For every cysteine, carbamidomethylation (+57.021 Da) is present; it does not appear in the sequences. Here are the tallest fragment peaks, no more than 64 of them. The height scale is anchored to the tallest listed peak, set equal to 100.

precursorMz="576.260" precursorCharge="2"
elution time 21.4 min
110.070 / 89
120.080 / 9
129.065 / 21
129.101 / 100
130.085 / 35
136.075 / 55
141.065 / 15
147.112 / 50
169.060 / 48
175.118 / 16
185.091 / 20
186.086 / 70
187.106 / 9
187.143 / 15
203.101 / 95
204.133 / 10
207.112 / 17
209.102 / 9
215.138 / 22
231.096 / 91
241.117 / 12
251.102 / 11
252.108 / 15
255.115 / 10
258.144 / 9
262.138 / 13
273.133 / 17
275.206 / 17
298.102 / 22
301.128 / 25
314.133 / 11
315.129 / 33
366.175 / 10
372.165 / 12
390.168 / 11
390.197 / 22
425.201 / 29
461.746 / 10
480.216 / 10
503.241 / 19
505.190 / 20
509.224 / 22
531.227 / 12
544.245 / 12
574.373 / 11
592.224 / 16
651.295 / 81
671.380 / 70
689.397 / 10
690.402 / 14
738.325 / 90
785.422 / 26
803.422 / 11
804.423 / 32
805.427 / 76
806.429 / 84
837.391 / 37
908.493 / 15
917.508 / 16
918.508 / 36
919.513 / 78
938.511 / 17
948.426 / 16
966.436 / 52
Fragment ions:
- y1 +K, 147.112
- y2 +D, 262.138
- y3 +Y, 425.201
- y5 +PE, 651.295
- y6 +S, 738.325
- y7 +V, 837.391
- y8 +E, 966.436
- b2 +GQ, 186.086
- b3 +E, 315.129
- y1-H2O, 129.101
- y1-NH3, 130.085
- y8-H2O, 948.426
- b2-NH3, 169.060
- b3-NH3, 298.102
- int(SPE), 314.133
- int(PEYD), 505.190
- imm. Y, 136.075
Proposed peptide: GQEVSPEYDK, probability 0.99
Modifications: none; Monoisotopic mass: 1150.5142 Da; Cleavages seen: 7 of 9; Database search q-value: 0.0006; Organism: Flavobacterium johnsoniae; Measured neutral mass: 1150.505 Da
Another precursor seems to contribute: IDHNPASGIAR [z=2] - y1 175.118, b3 366.175, b4 480.216, y7 671.380, y8 785.422

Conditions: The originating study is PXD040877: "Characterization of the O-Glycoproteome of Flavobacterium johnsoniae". The specimen is from Flavobacterium johnsoniae UW101. Conditions of this sample: strain: UW101; material: soluble fraction; extract: SDS-PAGE gel bands, trypsin digest. Digestion protease: trypsin. Instrument of acquisition: Orbitrap Fusion Lumos.